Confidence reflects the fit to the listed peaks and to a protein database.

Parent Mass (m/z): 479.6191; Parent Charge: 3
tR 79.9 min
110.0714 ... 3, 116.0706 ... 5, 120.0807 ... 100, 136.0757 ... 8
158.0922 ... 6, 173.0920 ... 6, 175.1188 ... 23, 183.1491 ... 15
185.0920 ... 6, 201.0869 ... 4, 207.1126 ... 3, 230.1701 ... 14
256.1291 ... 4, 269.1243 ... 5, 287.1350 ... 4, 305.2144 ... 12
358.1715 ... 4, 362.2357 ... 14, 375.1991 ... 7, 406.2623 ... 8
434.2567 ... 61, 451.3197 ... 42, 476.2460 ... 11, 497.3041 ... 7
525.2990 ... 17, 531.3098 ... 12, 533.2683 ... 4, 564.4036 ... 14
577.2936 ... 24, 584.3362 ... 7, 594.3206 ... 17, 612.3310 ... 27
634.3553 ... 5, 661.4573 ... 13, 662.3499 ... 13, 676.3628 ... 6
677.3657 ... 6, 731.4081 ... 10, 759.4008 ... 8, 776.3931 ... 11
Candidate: [TMTpro]-EPMNPIK[TMTpro]
Probability correct: 99%
PTMs: a TMTpro tag on the N-terminus and a TMTpro tag on K7
Elemental formula: C52[13C]14H111N11[15N]4O17S
Theoretical neutral mass: 1435.8354 Da
Precursor error: +0.0 ppm
Share of listed intensity explained: 34%
Bonds covered: 6 of 6
Taxon: Homo sapiens
Observed mass: 1435.835 Da
Stretches of unproven order: none
Peak assignments: 434.26 is b1 | 451.32 is y1 | 564.40 is y2 | 661.46 is y3 | 662.35 is b3 | 305.21 is cleaved tag | 531.31 is b2 | 776.39 is b4 | 406.26 is a1 | 634.36 is a3
Another precursor seems to contribute: [TMTpro]-GYSFVTTAER/3 at m/z 478.92, with 175.12 is y1 | 375.20 is y3 | 476.25 is y4 | 525.30 is b2 | 577.29 is y5 | 612.33 is b3 | 676.36 is y6 | 759.40 is b4

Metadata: The sample originates from Homo sapiens. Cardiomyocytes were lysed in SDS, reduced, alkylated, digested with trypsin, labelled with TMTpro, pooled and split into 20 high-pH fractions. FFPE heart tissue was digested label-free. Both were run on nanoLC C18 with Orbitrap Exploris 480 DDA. Digestion was done with trypsin. Mass spectrometer: Orbitrap Exploris 480. Fragmentation method: HCD.